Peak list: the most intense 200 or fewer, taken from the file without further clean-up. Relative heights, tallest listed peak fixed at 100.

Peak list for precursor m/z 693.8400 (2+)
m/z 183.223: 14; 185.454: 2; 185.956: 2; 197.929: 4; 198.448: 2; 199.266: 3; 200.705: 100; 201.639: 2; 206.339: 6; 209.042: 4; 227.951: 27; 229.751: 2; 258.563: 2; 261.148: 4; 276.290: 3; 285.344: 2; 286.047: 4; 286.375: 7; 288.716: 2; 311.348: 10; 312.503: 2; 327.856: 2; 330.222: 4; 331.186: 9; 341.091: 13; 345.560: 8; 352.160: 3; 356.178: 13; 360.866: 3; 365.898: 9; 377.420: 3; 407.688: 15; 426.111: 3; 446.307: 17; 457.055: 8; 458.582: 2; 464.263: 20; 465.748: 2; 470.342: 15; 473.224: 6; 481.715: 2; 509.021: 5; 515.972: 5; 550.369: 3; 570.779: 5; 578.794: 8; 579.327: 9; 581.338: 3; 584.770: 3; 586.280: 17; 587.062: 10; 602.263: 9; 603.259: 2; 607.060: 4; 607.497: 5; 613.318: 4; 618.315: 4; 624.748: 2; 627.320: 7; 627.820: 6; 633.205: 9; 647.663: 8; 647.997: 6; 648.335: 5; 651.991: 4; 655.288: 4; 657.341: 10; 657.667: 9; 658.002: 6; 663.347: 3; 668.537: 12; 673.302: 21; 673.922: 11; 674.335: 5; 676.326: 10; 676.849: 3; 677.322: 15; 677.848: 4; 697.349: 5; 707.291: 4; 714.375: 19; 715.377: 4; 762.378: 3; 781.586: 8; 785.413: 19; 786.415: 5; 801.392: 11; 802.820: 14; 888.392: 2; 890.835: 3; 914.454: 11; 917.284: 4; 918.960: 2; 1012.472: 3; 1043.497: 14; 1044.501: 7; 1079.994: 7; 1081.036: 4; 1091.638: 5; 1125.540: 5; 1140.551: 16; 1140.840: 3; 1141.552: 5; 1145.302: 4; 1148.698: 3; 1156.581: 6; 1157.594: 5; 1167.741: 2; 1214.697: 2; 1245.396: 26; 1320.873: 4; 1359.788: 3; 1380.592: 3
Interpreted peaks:
| m/z | ion |
|---|---|
| 673.302 | b(6) |
| 785.413 | y(8) |
| 714.375 | y(7) |
| 586.280 | y(6) |
| 1140.551 | b(11) |
| 1043.497 | y(10) |
| 914.454 | y(9) |
| 801.392 | b(7) |
| 602.263 | b(5) |
| 578.794 | y(11)^2 |
| 627.320 | b(12)^2 |
| 1044.501 | y(10) M+1 |
| 627.820 | b(12)^2 M+1 |
| 473.224 | b(4) |
| 1156.581 | y(11) |
| 697.349 | y(7)-NH3 |
| 786.415 | y(8) M+1 |
| 1141.552 | b(11) M+1 |
| 570.779 | b(11)^2 |
| 1157.594 | y(11) M+1 |
| 618.315 | b(12)-H2O^2 |
| 715.377 | y(7) M+1 |
| 655.288 | b(6)-H2O |
Likeliest peptide: TEIEEAKPNGALD
Est. probability: 99%
Modifications: none
Monoisotopic mass: 1385.6674 Da
Precursor error: -1.4 ppm
Cleavages seen: 8 of 12
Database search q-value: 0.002
Protein: 27 kDa glycoprotein (Q8T113)
Residues: 65-77
Neutral mass: 1385.665 Da
Peptide ends: one end was not made by the enzyme
Order taken from the database: T1-E2, P8-A11

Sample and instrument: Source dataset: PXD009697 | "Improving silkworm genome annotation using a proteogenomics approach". Source species: Bombyx mori. Enzyme: trypsin. Instrument for these spectra: LTQ Orbitrap.